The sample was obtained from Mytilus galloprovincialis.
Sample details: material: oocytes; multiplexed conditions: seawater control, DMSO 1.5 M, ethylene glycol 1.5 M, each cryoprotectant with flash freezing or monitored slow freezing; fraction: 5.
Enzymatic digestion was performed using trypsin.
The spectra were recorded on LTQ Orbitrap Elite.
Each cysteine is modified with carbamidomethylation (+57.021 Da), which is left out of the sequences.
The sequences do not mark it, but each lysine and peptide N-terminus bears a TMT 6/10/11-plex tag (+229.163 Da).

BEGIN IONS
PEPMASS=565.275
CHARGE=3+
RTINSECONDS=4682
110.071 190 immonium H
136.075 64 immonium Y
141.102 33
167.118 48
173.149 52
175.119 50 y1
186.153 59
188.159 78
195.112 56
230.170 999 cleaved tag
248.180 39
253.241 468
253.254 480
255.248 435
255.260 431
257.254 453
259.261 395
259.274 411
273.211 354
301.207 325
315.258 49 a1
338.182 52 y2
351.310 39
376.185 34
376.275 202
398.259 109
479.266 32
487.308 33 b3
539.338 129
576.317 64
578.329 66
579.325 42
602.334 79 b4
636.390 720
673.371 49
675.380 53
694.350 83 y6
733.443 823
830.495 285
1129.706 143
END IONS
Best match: ISGDTCHGGLEYR [90%]
Modifications: only the fixed ones
Formula: C68[13C]4H113N20[15N]O24S
Share of listed intensity explained: 19%
Backbone bonds with an ion: 5 of 12
Protein match: Sortilin-related receptor (MGAL_10B015520, A0A8B6DU92)
Location: 723-735
Protein's organism: Mytilus galloprovincialis
Residues whose order the peaks leave open: I1-G3, T5-H7, G8-E11